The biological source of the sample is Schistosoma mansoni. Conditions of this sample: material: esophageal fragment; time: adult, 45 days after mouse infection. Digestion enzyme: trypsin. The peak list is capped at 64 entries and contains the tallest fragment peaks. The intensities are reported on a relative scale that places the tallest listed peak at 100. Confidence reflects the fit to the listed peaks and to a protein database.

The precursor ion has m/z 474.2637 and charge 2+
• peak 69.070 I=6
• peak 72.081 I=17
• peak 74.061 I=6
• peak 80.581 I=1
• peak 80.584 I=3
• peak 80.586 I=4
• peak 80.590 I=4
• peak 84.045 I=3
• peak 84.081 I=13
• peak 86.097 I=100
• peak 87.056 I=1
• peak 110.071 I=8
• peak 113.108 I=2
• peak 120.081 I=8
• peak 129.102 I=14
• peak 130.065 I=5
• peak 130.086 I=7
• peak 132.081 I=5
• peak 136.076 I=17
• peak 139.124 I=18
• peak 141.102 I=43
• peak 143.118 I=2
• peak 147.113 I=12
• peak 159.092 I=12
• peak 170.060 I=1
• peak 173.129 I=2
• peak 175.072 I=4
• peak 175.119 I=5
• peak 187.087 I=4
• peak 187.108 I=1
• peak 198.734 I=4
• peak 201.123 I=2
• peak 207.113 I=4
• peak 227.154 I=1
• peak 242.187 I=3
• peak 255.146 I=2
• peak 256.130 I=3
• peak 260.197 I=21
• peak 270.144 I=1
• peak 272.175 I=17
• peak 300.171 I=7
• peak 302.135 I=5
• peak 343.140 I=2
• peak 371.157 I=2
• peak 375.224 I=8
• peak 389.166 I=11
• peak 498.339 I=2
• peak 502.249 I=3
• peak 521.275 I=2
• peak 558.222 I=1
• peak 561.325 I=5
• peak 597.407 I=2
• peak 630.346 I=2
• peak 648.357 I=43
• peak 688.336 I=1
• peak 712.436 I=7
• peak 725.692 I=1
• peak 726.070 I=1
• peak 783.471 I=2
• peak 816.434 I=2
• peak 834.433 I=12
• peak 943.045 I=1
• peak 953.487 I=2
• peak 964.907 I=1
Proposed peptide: IWSSVDLK
Posterior probability: 0.99
PTMs: none | Theoretical neutral mass: 946.5124 Da | Error: +0.5 ppm | Bonds covered: 6 of 7 | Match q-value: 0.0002 | Residues the ladder does not order: S4-V5
Fragment matches: 72.081 imm(V), 84.081 imm(K-NH3), 86.097 imm(L/I), 129.102 y1-H2O, 130.086 y1-NH3, 147.113 y1, 159.092 imm(W), 175.072 internal SS, 187.108 internal SV, 242.187 y2-H2O, 260.197 y2, 272.175 a2, 300.171 b2, 302.135 internal SVD, 375.224 y3, 389.166 internal SSVD, 561.325 y5, 630.346 y6-H2O, 648.357 y6, 688.336 b6, 834.433 y7
Apparently also in the isolation window: YADVILPR (2+, m/z 473.77): 175.119 y1, 498.339 y4, 597.407 y5, 712.436 y6, 783.471 y7